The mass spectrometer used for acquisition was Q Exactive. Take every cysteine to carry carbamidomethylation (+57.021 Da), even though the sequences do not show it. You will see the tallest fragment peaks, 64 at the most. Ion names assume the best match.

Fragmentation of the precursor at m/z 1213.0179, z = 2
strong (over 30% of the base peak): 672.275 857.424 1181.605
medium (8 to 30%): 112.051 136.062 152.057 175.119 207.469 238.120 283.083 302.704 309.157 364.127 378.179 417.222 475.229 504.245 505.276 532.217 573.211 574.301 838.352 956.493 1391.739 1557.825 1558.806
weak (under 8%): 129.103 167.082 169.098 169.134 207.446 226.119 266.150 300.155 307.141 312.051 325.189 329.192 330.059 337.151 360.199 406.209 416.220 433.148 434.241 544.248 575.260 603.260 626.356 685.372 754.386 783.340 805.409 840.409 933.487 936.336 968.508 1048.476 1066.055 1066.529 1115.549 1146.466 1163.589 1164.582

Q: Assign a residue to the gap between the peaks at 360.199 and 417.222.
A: A residue mass of 57.021, that of glycine (G), matches the observed gap of 57.023.

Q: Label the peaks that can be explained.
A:
175.12 → y1 +R
360.20 → y3 +GQ
417.22 → y4 +G
857.42 → y8
956.49 → y9 +V
1181.61 → y11 +PQ
1391.74 → y13 +PI
364.13 → b3 +VPS[Phospho]
532.22 → b5 +PA
603.26 → b6 +A
1163.59 → y11-H2O
1164.58 → y11-NH3
1557.83 → y15-H3PO4
266.15 → b3-H3PO4
434.24 → b5-H3PO4
505.28 → b6-H3PO4
672.28 → b7-H3PO4
936.34 → b9-H3PO4
1146.47 → b11-H3PO4
169.13 → a2
575.26 → a6
169.10 → int(PA)
226.12 → int(PQ)
325.19 → int(PQV)
433.15 → int(PS[Phospho]PA)
1558.81 → y15-H3PO4 iso1

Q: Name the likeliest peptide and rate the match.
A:
* VPS[Phospho]PAAS[Phospho]PS[Phospho]PIPQVPQQSGGQR: 99%

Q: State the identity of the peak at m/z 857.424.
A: The ion at m/z 857.424 is y8, corresponding to the last 8 residues (PQQSGGQR), charge 1+.

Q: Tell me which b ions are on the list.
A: b3, b5 and b6.

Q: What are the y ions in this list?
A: y1, y3, y4, y8, y9, y11 and y13.